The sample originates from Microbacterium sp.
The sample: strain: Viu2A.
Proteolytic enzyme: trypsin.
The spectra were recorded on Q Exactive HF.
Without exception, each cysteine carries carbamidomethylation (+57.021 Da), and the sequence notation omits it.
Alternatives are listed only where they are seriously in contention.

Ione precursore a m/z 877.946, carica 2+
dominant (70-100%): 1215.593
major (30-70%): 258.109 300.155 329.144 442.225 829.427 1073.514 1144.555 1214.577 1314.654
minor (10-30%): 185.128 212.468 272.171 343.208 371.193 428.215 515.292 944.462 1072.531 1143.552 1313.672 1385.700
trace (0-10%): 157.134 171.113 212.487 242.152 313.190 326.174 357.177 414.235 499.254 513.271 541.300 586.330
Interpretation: ALDAAVAAQDGWAATAPR
Posterior probability: 99%
Not ruled out: none
Chemical formula: C76H119N23O25 | Share of listed intensity explained: 54% | Cleavages seen: 13 of 17 | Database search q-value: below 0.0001 | Protein: NAD-dependent succinate-semialdehyde dehydrogenase (NMQ05_14295, A0ACD4B3R4) | Residues: 57-74
Fragment matches: 272.17: y2, 343.21: y3, 515.29: y5, 586.33: y6, 829.43: y8, 944.46: y9, 1072.53: y10, 1143.55: y11, 1214.58: y12, 1313.67: y13, 185.13: b2, 300.16: b3, 371.19: b4, 442.23: b5, 541.30: b6, 157.13: a2, 414.24: a5, 171.11: internal AV, 258.11: internal DAA, 357.18: internal DAAV